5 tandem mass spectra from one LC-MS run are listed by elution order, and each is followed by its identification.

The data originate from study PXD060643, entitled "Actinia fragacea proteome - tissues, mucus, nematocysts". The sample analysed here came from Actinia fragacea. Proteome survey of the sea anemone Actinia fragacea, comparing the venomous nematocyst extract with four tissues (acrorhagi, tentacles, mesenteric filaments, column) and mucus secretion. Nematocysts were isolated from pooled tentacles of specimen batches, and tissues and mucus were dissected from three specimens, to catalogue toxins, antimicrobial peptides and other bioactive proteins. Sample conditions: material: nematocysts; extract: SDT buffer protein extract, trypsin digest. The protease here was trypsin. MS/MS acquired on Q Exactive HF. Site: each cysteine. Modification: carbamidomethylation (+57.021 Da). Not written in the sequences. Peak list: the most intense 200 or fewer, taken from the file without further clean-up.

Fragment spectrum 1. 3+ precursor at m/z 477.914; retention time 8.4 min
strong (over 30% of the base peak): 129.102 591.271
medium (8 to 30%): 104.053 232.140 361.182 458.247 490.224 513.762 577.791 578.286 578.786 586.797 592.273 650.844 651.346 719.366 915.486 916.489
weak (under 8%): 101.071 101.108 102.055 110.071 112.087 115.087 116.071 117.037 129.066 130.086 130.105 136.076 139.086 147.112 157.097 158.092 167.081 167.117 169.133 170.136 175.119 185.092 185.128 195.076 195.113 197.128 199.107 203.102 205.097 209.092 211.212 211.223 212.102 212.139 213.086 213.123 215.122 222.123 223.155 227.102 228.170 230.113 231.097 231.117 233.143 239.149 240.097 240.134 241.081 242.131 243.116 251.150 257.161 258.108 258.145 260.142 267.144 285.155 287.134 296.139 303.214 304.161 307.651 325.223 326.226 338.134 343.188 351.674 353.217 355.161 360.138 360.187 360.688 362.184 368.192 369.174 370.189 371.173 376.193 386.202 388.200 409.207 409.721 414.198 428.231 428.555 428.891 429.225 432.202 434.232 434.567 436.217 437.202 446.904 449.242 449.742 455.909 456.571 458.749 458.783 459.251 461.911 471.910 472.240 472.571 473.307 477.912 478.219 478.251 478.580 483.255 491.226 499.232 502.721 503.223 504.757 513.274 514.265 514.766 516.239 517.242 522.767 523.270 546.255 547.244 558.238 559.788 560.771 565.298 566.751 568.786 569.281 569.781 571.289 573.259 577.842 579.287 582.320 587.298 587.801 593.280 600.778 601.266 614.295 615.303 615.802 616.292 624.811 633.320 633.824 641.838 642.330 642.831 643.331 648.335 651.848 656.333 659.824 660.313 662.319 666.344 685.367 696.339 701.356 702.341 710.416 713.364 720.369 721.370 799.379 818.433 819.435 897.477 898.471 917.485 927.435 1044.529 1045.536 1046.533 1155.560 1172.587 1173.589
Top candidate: MKQEPVKTEEGR [0.99]
Molecular formula: C59H102N18O21S
Intensity explained: 69%
Explained peaks:
591.271 → y5
915.486 → y8
578.286 → y10-17^2+
104.053 → imm. M
458.247 → y8^2+
719.366 → y6
650.844 → y11^2+
232.140 → y2
577.791 → y10-18^2+
651.346 → y11^2+ isotope
916.489 → y8 isotope
490.224 → y4
513.762 → y9-18^2+
578.786 → y10-17^2+ isotope
361.182 → y3
586.797 → y10^2+
592.273 → y5 isotope
458.749 → y8^2+ isotope
169.133 → int PV-28
260.142 → b2
360.187 → y6^2+
230.113 → int QE-28
258.108 → int QE
477.912 → p^3+
514.265 → y9-18^2+ isotope
434.232 → y11^3+
175.119 → y1
240.097 → int QE-18
818.433 → y7
720.369 → y6 isotope
197.128 → int PV
102.055 → imm. E
478.251 → p^3+ isotope
651.848 → y11^2+ 2nd isotope
388.200 → b3
587.298 → y10^2+ isotope
1044.529 → y9
517.242 → b4
325.223 → int PVK
101.071 → imm. Q
642.330 → y11-17^2+
213.086 → int TE-18
434.567 → y11^3+ isotope
449.242 → y8-18^2+
579.287 → y10-17^2+ 2nd isotope
386.202 → int KQE
522.767 → y9^2+
917.485 → y8 2nd isotope
573.259 → y5-18
641.838 → y11-18^2+
360.688 → y6^2+ isotope
471.910 → p-18^3+
642.831 → y11-17^2+ isotope
1045.536 → y9 isotope
231.097 → int TE
491.226 → y4 isotope
819.435 → y7 isotope
243.116 → b2-17
459.251 → y8^2+ 2nd isotope
203.102 → int TE-28
713.364 → b6
307.651 → b5^2+
158.092 → y1-17
587.801 → y10^2+ 2nd isotope
472.240 → p-18^3+ isotope
593.280 → y5 2nd isotope
702.341 → y6-17
362.184 → y3 isotope
296.139 → y5^2+
355.161 → int QEP
351.674 → y6-17^2+
370.189 → b3-18
101.108 → imm. K
112.087 → imm. R-17
209.092 → int EP-18
701.356 → y6-18
483.255 → int KQEP
368.192 → int KQE-18
257.161 → int KQ
409.721 → y7^2+
228.170 → int VK
371.173 → b3-17
1172.587 → y10
514.766 → y9-18^2+ 2nd isotope
897.477 → y8-18
199.107 → int EP-28
643.331 → y11-17^2+ 2nd isotope
449.742 → y8-18^2+ isotope
326.226 → int PVK isotope
721.370 → y6 2nd isotope
1046.533 → y9 2nd isotope
233.143 → y2 isotope
614.295 → b5
685.367 → a6
287.134 → y5-18^2+
1155.560 → y10-17
499.232 → b4-18
472.571 → p-18^3+ 2nd isotope
696.339 → b6-17
231.117 → int QE-28 isotope
523.270 → y9^2+ isotope
227.102 → int EP
1173.589 → y10 isotope
170.136 → int PV-28 isotope
360.138 → int TEE
242.131 → b2-18

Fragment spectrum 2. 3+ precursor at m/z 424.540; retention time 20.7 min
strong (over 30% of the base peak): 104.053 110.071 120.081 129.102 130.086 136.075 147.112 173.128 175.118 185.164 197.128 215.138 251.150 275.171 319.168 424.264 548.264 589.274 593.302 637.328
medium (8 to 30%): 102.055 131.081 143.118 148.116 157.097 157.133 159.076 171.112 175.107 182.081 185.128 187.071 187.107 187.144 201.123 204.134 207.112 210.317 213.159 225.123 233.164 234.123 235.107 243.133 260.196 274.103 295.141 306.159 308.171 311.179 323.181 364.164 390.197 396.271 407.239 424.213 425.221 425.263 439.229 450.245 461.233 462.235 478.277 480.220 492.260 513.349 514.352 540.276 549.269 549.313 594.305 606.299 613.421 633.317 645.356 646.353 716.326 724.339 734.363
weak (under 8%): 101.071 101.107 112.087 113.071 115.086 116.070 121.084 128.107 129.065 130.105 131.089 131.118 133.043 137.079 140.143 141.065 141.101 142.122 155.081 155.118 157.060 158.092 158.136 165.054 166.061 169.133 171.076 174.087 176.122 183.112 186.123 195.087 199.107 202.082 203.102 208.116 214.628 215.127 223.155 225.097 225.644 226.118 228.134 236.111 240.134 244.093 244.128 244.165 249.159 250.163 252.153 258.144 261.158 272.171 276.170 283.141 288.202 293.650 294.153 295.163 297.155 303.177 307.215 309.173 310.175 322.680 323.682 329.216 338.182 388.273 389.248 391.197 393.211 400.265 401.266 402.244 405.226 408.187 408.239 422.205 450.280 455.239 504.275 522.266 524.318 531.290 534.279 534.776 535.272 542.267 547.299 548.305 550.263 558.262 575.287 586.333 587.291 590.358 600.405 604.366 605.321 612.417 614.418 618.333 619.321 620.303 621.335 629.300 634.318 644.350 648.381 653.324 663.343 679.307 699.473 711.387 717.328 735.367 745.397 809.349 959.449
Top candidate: LHGVADMSADAGK [0.99]
Molecular formula: C52H86N16O19S
Intensity explained: 27%
Explained peaks:
129.102 → y1-18
147.112 → y1
548.264 → y6
593.302 → b6
104.053 → imm. M
130.086 → y1-17
275.171 → y3
110.071 → imm. H
251.150 → b2
204.134 → y2
390.197 → y4
461.233 → y5
549.269 → y6 isotope
478.277 → b5
594.305 → b6 isotope
308.171 → b3
274.103 → int SAD
407.239 → b4
462.235 → y5 isotope
148.116 → y1 isotope
187.107 → y2-17
724.339 → b7
131.089 → y1-17 isotope
391.197 → y4 isotope
294.153 → int HGV
223.155 → a2
297.155 → b6^2+
130.105 → y1-18 isotope
258.144 → y3-17
186.123 → y2-18
244.093 → int DAG
679.307 → y7
408.239 → b4 isotope
309.173 → b3 isotope
450.280 → a5
252.153 → b2 isotope
228.134 → int GVA
575.287 → b6-18
101.107 → imm. K

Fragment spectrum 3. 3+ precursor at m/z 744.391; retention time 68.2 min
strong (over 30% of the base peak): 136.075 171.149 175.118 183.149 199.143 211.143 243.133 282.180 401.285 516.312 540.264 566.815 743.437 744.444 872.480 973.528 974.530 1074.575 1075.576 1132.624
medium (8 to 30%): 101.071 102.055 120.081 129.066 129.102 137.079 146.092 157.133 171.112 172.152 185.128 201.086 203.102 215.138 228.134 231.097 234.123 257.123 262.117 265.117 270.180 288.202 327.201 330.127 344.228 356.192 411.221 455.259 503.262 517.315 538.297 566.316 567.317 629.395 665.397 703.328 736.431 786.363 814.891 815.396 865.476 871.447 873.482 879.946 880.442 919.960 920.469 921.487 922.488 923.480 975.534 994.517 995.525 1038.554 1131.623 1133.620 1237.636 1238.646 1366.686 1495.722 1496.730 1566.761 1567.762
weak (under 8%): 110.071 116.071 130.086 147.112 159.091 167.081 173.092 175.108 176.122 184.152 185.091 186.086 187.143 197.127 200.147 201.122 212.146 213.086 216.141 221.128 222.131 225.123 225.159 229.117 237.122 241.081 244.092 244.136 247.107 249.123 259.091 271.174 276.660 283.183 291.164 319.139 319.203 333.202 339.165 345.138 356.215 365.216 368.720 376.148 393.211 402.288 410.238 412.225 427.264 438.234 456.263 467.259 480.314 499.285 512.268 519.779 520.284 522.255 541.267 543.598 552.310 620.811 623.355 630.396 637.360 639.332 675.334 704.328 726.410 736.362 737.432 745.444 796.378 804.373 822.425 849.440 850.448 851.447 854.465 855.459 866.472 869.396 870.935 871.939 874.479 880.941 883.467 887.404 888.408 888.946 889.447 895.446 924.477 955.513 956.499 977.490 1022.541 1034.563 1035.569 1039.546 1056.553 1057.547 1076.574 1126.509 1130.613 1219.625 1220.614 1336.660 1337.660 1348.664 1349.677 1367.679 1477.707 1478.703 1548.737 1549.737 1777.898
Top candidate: VVAGQPLAEEYTTENLDLIR [0.99]
Molecular formula: C98H159N25O34
Intensity explained: 67%
Explained peaks:
136.075 → imm. Y
171.149 → a2
973.528 → y8
199.143 → b2
1074.575 → y9
183.149 → int PL-28
872.480 → y7
516.312 → y4
175.118 → y1
401.285 → y3
211.143 → int PL
974.530 → y8 isotope
282.180 → int PLA
1075.576 → y9 isotope
540.264 → int PLAEE
455.259 → b5
994.517 → b10
1237.636 → y10
257.123 → int AGQ
102.055 → imm. E
356.192 → int VAGQ
873.482 → y7 isotope
629.395 → y5
411.221 → int PLAE
157.133 → int LA-28
288.202 → y2
703.328 → int PLAEEY
101.071 → imm. Q
270.180 → b3
201.086 → int AE
736.431 → b8
231.097 → int TE
129.066 → int AG
1238.646 → y10 isotope
203.102 → int TT
995.525 → b10 isotope
517.315 → y4 isotope
330.127 → int AEE
665.397 → b7
185.128 → int LA
265.117 → int YT
1495.722 → y12
865.476 → b9
1366.686 → y11
228.134 → int NL
137.079 → imm. Y isotope
171.112 → int VA
1567.762 → y13 isotope
327.201 → b4
880.442 → y15-18^2+ isotope
975.534 → y8 2nd isotope
1566.761 → y13
1496.730 → y12 isotope
879.946 → y15-18^2+
172.152 → a2 isotope
541.267 → int PLAEE isotope
259.091 → int EE
186.086 → int GQ
1367.679 → y11 isotope
1057.547 → y9-17
855.459 → y7-17
630.396 → y5 isotope
427.264 → a5
1219.625 → y10-18
410.238 → int QPLA
956.499 → y8-17
402.288 → y3 isotope
704.328 → int PLAEEY isotope
889.447 → y15^2+ isotope
247.107 → int YT-18
1076.574 → y9 2nd isotope
737.432 → b8 isotope
1348.664 → y11-18
185.091 → int TT-18
726.410 → y6-17
874.479 → y7 2nd isotope
212.146 → int PL isotope
552.310 → b6
184.152 → int PL-28 isotope
675.334 → y11-17^2+
201.122 → int LD-28
854.465 → y7-18
438.234 → b5-17
200.147 → b2 isotope
244.092 → int EN
283.183 → int PLA isotope
866.472 → b9 isotope
173.092 → int AE-28
229.117 → int LD
880.941 → y15-18^2+ 2nd isotope
237.122 → int YT-28
888.946 → y15^2+
345.138 → int TEN
977.490 → b10-17
1548.737 → y13-18
955.513 → y8-18
1478.703 → y12-17
1477.707 → y12-18
456.263 → b5 isotope
499.285 → y4-17
412.225 → int PLAE isotope
1349.677 → y11-18 isotope
271.174 → y2-17
1549.737 → y13-18 isotope
175.108 → int TT-28
176.122 → y1 isotope
213.086 → int TE-18
241.081 → int EE-18

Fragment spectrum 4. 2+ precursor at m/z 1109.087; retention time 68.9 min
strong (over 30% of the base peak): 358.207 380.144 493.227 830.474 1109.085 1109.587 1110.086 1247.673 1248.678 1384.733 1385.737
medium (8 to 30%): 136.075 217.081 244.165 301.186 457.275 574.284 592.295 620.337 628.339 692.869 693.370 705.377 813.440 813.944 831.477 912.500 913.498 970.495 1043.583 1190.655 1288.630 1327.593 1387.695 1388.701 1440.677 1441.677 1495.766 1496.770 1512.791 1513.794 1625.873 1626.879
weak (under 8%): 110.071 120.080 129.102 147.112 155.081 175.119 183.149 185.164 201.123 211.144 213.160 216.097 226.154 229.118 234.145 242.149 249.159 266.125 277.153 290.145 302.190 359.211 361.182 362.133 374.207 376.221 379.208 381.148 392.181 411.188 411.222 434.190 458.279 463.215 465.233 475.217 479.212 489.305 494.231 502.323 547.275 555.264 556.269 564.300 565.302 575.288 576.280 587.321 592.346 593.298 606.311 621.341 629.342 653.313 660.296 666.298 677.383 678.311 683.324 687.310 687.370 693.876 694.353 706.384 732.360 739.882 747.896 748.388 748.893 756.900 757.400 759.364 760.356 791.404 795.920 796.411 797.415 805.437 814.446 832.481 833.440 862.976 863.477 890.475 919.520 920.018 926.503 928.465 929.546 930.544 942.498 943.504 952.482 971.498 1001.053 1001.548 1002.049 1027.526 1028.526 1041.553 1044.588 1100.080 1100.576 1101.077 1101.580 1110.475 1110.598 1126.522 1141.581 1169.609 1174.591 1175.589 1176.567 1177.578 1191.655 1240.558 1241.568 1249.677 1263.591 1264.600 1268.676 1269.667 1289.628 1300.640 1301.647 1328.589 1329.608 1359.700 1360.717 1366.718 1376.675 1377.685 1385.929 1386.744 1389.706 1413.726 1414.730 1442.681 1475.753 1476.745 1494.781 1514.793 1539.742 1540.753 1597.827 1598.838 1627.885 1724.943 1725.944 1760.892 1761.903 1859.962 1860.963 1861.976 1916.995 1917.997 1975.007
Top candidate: SEYLVLQHGFNVPLYVGGPK [0.99]
Molecular formula: C105H157N25O28
Intensity explained: 81%
Explained peaks:
1109.587 → p^2+ isotope
830.474 → y8
1109.085 → p^2+
1110.086 → p^2+ 2nd isotope
380.144 → b3
1247.673 → y12
1384.733 → y13
358.207 → y4
493.227 → b4
1385.737 → y13 isotope
1248.678 → y12 isotope
592.295 → b5
831.477 → y8 isotope
1387.695 → b12
457.275 → y5
1625.873 → y15
244.165 → y2
1388.701 → b12 isotope
136.075 → imm. Y
1626.879 → y15 isotope
1512.791 → y14
693.370 → y13^2+ isotope
301.186 → y3
692.869 → y13^2+
1495.766 → y14-17
1513.794 → y14 isotope
813.440 → y15^2+
620.337 → y6
217.081 → b2
705.377 → b6
1043.583 → y10
574.284 → b5-18
970.495 → b8
1496.770 → y14-17 isotope
1190.655 → y11
1288.630 → b11
813.944 → y15^2+ isotope
1386.744 → y13 2nd isotope
863.477 → y16^2+ isotope
1027.526 → b9
1100.576 → p-17^2+
593.298 → b5 isotope
1101.077 → p-17^2+ isotope
494.231 → b4 isotope
929.546 → y9
862.976 → y16^2+
1249.677 → y12 2nd isotope
748.388 → y14-17^2+
1289.628 → b11 isotope
465.233 → a4
1191.655 → y11 isotope
564.300 → a5
381.148 → b3 isotope
277.153 → int YL
1359.700 → a12
919.520 → y17^2+
226.154 → y2-18
376.221 → int YLV
1597.827 → b14
475.217 → b4-18
971.498 → b8 isotope
687.370 → b6-18
1859.962 → b16
1389.706 → b12 2nd isotope
833.440 → b7
942.498 → a8
1174.591 → b10
1760.892 → b15
359.211 → y4 isotope
458.279 → y5 isotope
1725.944 → y16 isotope
1044.588 → y10 isotope
1100.080 → p-18^2+
920.018 → y17^2+ isotope
1028.526 → b9 isotope
374.207 → int PLY
1761.903 → b15 isotope
1627.885 → y15 2nd isotope
832.481 → y8 2nd isotope
147.112 → y1
110.071 → imm. H
1860.963 → b16 isotope
1101.580 → p-17^2+ 2nd isotope
213.160 → int LV
621.341 → y6 isotope
1598.838 → b14 isotope
1175.589 → b10 isotope
930.544 → y9 isotope
748.893 → y14-17^2+ isotope
706.384 → b6 isotope
756.900 → y14^2+
1724.943 → y16
211.144 → int PL
129.102 → y1-18
1514.793 → y14 2nd isotope
814.446 → y15^2+ 2nd isotope
575.288 → b5-18 isotope
120.080 → imm. F
565.302 → a5 isotope
693.876 → y13^2+ 2nd isotope
1861.976 → b16 2nd isotope
1917.997 → b17 isotope
1001.053 → y18^2+
952.482 → b8-18
757.400 → y14^2+ isotope
183.149 → int PL-28
694.353 → b12^2+
379.208 → int LQH
155.081 → int GP
587.321 → y11-17^2+
805.437 → a7
677.383 → a6
249.159 → int YL-28
302.190 → y3 isotope
489.305 → int YLVL
266.125 → int QH
943.504 → a8 isotope
242.149 → int LQ
362.133 → b3-18
185.164 → int LV-28
1916.995 → b17

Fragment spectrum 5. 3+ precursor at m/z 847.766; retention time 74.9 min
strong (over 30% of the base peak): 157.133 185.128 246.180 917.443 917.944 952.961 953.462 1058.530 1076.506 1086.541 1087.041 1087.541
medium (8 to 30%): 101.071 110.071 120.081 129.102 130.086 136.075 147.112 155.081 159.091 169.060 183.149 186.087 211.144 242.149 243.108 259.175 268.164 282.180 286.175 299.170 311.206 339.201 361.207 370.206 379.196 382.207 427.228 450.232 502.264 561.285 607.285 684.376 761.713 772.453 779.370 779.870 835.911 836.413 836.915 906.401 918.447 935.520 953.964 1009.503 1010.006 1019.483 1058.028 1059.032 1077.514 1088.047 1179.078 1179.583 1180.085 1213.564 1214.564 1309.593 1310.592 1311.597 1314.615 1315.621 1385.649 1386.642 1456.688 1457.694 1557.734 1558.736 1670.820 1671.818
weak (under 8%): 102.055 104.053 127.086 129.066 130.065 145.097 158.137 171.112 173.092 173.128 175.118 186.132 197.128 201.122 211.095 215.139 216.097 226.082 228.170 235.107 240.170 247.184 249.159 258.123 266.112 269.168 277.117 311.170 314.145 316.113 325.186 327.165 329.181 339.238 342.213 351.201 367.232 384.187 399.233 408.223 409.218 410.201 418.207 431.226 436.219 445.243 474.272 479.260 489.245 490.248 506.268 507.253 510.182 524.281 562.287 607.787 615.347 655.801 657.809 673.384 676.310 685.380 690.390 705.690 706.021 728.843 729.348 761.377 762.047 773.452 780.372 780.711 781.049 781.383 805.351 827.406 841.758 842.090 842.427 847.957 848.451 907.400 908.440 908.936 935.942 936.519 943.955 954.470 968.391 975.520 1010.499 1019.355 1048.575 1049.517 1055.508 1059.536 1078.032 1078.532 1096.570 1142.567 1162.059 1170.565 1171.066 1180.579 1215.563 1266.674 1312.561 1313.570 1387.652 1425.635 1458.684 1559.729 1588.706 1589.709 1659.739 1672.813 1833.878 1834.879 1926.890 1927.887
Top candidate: ALGQGPLAYLTAATHGLTEDAEDVK [0.99]
Molecular formula: C111H177N29O39
Intensity explained: 76%
Explained peaks:
157.133 → a2
185.128 → b2
1087.041 → y21^2+ isotope
917.443 → y17^2+
917.944 → y17^2+ isotope
1086.541 → y21^2+
246.180 → y2
953.462 → y18^2+ isotope
1058.530 → y20^2+ isotope
1076.506 → y10
1087.541 → y21^2+ 2nd isotope
952.961 → y18^2+
268.164 → int GPL
1058.028 → y20^2+
1179.583 → y23^2+ isotope
147.112 → y1
1077.514 → y10 isotope
1213.564 → y11
835.911 → y16^2+
186.087 → int GQ
918.447 → y17^2+ 2nd isotope
1314.615 → y12
836.413 → y16^2+ isotope
1557.734 → y15
1059.032 → y20^2+ 2nd isotope
561.285 → y5
1179.078 → y23^2+
1385.649 → y13
953.964 → y18^2+ 2nd isotope
1558.736 → y15 isotope
242.149 → b3
101.071 → imm. Q
906.401 → y8
779.370 → y15^2+
136.075 → imm. Y
129.102 → y1-18
1315.621 → y12 isotope
1386.642 → y13 isotope
282.180 → int PLA
1214.564 → y11 isotope
243.108 → int GQG
1456.688 → y14
183.149 → int PL-28
130.086 → y1-17
155.081 → int GP
339.201 → int GPLA
1670.820 → y16
1180.085 → y23^2+ 2nd isotope
286.175 → int LTA
1019.483 → y9
361.207 → y3
427.228 → b5
779.870 → y15^2+ isotope
211.144 → int PL
299.170 → int LGQ
1457.694 → y14 isotope
370.206 → b4
1671.818 → y16 isotope
607.285 → y11^2+
1088.047 → y21^2+ 3rd isotope
1009.503 → y19^2+
110.071 → imm. H
1010.006 → y19^2+ isotope
836.915 → y16^2+ 2nd isotope
842.090 → p-17^3+
1078.032 → y21-17^2+
1078.532 → y21-17^2+ isotope
507.253 → b6-17
676.310 → y6
410.201 → b5-17
1833.878 → y17
158.137 → a2 isotope
954.470 → y18^2+ 3rd isotope
1059.536 → y20^2+ 3rd isotope
186.132 → b2 isotope
805.351 → y7
842.427 → p-17^3+ isotope
728.843 → y14^2+
215.139 → int LT
171.112 → int LG
908.440 → y17-18^2+
342.213 → a4
490.248 → y4
1834.879 → y17 isotope
1171.066 → y23-17^2+ isotope
907.400 → y8 isotope
269.168 → int GPL isotope
827.406 → y16-17^2+
1559.729 → y15 2nd isotope
562.287 → y5 isotope
524.281 → b6
445.243 → int PLAY
780.372 → y15^2+ 2nd isotope
399.233 → a5
607.787 → y11^2+ isotope
1049.517 → y20-17^2+
102.055 → imm. E
228.170 → y2-18
127.086 → int GP-28
1180.579 → y23^2+ 3rd isotope
729.348 → y14^2+ isotope
657.809 → y12^2+
247.184 → y2 isotope
235.107 → int AY
506.268 → b6-18
1170.565 → y23-17^2+
1387.652 → y13 2nd isotope
943.955 → y18-18^2+
841.758 → p-18^3+
316.113 → int EDA
197.128 → int LT-18
1010.499 → y19^2+ 2nd isotope
908.936 → y17-18^2+ isotope
145.097 → int TA-28
1672.813 → y16 2nd isotope
173.092 → int TA
690.390 → b8-18
409.218 → b5-18
1215.563 → y11 2nd isotope